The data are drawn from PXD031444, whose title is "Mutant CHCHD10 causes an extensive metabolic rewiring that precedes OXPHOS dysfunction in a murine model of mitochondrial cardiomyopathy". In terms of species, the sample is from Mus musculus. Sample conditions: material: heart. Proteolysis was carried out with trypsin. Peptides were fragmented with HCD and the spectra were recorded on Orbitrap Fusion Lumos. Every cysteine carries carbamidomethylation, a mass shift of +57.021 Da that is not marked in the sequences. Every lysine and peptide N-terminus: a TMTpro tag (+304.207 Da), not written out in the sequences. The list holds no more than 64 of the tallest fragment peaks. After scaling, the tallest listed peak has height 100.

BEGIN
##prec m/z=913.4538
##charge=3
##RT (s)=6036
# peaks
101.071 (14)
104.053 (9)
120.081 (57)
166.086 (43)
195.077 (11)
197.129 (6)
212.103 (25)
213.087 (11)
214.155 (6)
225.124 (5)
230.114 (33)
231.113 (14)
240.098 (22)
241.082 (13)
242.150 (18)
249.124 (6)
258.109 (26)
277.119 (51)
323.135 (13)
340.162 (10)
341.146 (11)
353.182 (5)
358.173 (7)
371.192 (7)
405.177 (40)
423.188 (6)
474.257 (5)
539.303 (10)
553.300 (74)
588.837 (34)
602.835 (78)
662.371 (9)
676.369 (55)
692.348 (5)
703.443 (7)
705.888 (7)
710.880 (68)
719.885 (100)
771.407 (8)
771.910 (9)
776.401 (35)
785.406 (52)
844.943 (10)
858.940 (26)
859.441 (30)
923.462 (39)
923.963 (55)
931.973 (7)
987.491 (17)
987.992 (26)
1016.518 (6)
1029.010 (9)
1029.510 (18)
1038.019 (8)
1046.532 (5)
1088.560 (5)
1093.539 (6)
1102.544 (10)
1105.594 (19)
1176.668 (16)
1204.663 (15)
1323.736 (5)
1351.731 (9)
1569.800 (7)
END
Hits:
1. RIEGGSSNVFSMFEQTQIQEF (99%)
PTMs: only the fixed ones
Chemical formula: C114[13C]7H185N29[15N]2O39S
Theoretical neutral mass: 2737.3342 Da
Precursor mass error: +2.0 ppm
Intensity explained: 84%
Bond coverage: 12 of 20
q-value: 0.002
Neutral mass: 2737.340 Da
Order not shown by the fragments: R1-E3, G4-N8, Q17-I18, Q19-E20
Ion assignments: 166.086 y1, 423.188 y3, 703.443 b3, 1105.594 b8, 553.300 b8++, 1204.663 b9, 602.835 b9++, 1351.731 b10, 676.369 b10++, 719.885 b11++, 1569.800 b12, 785.406 b12++, 858.940 b13++, 923.462 b14++, 987.491 b15++, 1038.019 b16++, 277.119 y2-H2O, 405.177 y3-H2O, 1088.560 b8-NH3, 710.880 b11-H2O++, 776.401 b12-H2O++, 1029.010 b16-H2O++, 1029.510 b16-NH3++, 1093.539 b17-NH3++, 1176.668 a9, 1323.736 a10, 212.103 int(QT-H2O), 214.155 int(QI-CO), 230.114 int(QT), 240.098 int(EQ-H2O), 242.150 int(QI), 258.109 int(EQ), 340.162 int(QTQ-H2O), 353.182 int(IQE-H2O), 358.173 int(QTQ), 371.192 int(IQE), 101.071 immonium Q, 104.053 immonium M, 120.081 immonium F, 859.441 b13++ iso1, 923.963 b14++ iso1, 987.992 b15++ iso1